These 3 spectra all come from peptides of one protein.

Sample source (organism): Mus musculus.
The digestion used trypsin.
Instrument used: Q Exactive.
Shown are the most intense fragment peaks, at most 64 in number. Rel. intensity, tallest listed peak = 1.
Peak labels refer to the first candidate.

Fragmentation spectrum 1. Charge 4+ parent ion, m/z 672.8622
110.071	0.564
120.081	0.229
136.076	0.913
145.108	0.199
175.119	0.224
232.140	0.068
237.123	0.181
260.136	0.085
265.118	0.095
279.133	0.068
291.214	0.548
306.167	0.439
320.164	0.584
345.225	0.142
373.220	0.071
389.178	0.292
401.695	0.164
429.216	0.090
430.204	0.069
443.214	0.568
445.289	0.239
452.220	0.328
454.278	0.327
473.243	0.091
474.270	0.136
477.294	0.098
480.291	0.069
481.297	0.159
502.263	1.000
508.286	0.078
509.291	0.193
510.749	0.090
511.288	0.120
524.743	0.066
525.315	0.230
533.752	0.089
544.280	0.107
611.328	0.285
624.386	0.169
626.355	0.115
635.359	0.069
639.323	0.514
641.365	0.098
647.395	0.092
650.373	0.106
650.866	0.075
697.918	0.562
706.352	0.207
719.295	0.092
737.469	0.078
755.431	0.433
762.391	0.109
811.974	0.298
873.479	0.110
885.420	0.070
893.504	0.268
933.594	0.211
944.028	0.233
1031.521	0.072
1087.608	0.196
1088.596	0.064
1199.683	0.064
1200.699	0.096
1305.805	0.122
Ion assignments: b3 (502.263); Imm-Y (136.076); b4²⁺ (320.164); b6-H2O²⁺ (443.214); Imm-H (110.071); y11²⁺ (697.918); y1 (291.214); b4 (639.323); y12²⁺ (755.431); b6²⁺ (452.220); y2 (454.278); y13²⁺ (811.974); b2 (389.178); a4 (611.328); y14²⁺ (893.504); y15²⁺ (944.028); y3 (525.315); Imm-F (120.081); y7 (933.594); intact tag (145.108); int. YT-CO (237.123); y4 (624.386); b5²⁺ (401.695); a3 (474.270); int. YT (265.118); y10²⁺ (647.395); b7²⁺ (533.752); b1 (260.136); y5 (737.469); y3-NH3 (508.286); b6-H2O (885.420); a1 (232.140); b7-H2O²⁺ (524.743)
Interpretation: [iTRAQ4plex]-DELHYTYLDTFGRPVIVAYK[iTRAQ4plex]
Probability: 0.99

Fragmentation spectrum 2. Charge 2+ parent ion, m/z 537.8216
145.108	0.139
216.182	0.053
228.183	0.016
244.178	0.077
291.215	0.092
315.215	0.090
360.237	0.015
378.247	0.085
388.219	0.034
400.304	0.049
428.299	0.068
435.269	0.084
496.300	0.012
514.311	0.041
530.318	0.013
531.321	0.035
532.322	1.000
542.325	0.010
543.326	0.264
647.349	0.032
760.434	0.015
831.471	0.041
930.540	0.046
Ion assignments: y4 (532.322); b4 (543.326); intact tag (145.108); y1 (291.215); b2 (315.215); y2 (378.247); y3 (435.269); b1 (244.178); b3 (428.299); a1 (216.182); a3 (400.304); y7 (831.471); y4-H2O (514.311); y5 (647.349); y2-H2O (360.237); y6 (760.434)
Interpretation: [iTRAQ4plex]-VALDPGSK[iTRAQ4plex]
Probability: 0.99

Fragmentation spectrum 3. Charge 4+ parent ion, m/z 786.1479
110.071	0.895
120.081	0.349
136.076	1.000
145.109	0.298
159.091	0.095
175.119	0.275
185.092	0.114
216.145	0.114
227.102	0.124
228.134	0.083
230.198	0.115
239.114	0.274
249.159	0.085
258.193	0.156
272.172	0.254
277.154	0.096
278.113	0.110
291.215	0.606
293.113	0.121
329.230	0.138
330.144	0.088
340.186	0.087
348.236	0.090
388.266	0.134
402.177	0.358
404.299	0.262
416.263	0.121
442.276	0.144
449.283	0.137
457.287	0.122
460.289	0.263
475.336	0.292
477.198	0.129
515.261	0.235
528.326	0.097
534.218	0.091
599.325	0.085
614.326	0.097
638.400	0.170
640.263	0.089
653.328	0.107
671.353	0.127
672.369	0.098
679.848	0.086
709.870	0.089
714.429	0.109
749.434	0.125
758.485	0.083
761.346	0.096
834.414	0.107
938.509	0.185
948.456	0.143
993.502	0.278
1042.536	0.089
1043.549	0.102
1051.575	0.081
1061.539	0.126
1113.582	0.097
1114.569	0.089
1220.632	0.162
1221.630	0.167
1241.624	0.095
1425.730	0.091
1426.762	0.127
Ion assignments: Imm-Y (136.076); Imm-H (110.071); y1 (291.215); b3 (402.177); intact tag (145.109); y3 (475.336); b2 (239.114); y2 (404.299); b4 (515.261); y7 (938.509); y4 (638.400); b8 (948.456); int. PSYE (477.198); b6 (671.353); b9 (1061.539); y5-NH3 (749.434); int. YE (293.113); int. PS (185.092); int. YN (278.113); b7 (834.414); b5 (614.326); int. YI (277.154); int. PSYEY (640.263); int. YI-CO (249.159); int. NL (228.134)
Interpretation: THYIVGYNLPSYEYLYNLGDQYALK[iTRAQ4plex]
Probability: 0.99

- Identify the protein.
  Dolichyl-diphosphooligosaccharide--protein glycosyltransferase subunit 1 (Rpn1, Q91YQ5).

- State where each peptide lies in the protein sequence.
  VALDPGSK (120-127), THYIVGYNLPSYEYLYNLGDQYALK (329-353), DELHYTYLDTFGRPVIVAYK (395-414).

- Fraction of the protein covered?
  The peptides include 53 of the 608 residues of the protein (9%).